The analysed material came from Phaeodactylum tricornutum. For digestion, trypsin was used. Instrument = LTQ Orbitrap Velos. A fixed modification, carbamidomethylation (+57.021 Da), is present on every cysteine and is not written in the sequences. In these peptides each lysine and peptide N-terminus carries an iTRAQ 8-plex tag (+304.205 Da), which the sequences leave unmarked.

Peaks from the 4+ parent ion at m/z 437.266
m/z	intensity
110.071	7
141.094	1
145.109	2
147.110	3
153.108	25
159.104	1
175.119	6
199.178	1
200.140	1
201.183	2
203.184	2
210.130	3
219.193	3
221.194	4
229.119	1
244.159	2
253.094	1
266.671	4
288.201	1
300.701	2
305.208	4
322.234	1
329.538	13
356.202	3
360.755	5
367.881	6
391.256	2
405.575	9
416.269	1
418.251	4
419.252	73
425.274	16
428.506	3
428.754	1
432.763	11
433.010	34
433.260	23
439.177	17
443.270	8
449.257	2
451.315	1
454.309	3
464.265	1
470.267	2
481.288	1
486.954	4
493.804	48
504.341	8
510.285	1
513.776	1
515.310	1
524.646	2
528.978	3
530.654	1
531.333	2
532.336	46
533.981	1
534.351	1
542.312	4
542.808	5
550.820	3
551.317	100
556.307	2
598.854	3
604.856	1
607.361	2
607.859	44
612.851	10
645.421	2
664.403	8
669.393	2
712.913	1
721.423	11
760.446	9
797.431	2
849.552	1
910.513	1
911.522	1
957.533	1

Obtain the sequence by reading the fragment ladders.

Precursor m/z 437.266, charge 4+, neutral mass 1745.035 Da.

y series, read from the C-terminus, beginning at water plus a proton (19.018):
y1 175.119: +156.101 = R
y2 288.201: +113.082 = L/I
y4 849.552: +561.351 = possibly E + K(+304.21) (order not shown)
Last y -> MH+ (whole peptide): 896.49 = residues left unassigned

From a start of one proton (1.007), the b ions read from the N-terminal end:
b1 419.252: +418.245 = N with the terminal +304.21
b2 532.336: +113.084 = L/I
b3 645.421: +113.085 = L/I
b4 760.446: +115.025 = D

The complement of y 849.552 lies 137.05 from b 760.446: H

Partial sequence: NLLDH<561.351>LR. I and L are not distinguished.

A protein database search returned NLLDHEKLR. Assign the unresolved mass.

561.351 = EK(+304.21) (calculated 561.343)
Its calculated mass is 1745.041 Da, and the precursor gives 1745.035.

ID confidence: almost certain
Peak assignments:
551.317	y6^2+
419.252	b1
493.804	y5^2+
532.336	b2
607.859	y7^2+
433.010	p-NH3^4+
433.260	p-NH3^4+ 13C
425.274	y4^2+
329.538	y5^3+
432.763	p-H2O^4+
721.423	b7-NH3^2+
760.446	b4
405.575	y7^3+
664.403	y8^2+
504.341	a2
443.270	y8^3+
110.071	imm. H
367.881	y6^3+
175.119	y1
542.808	y6-NH3^2+
360.755	y3^2+
542.312	y6-H2O^2+
486.954	b7^3+
598.854	y7-H2O^2+
645.421	b3
391.256	a1
449.257	b5^2+
524.646	b8^3+
253.094	DH internal
513.776	b6^2+
416.269	y4-H2O^2+
515.310	b2-NH3
288.201	y2
229.119	LD internal
849.552	y4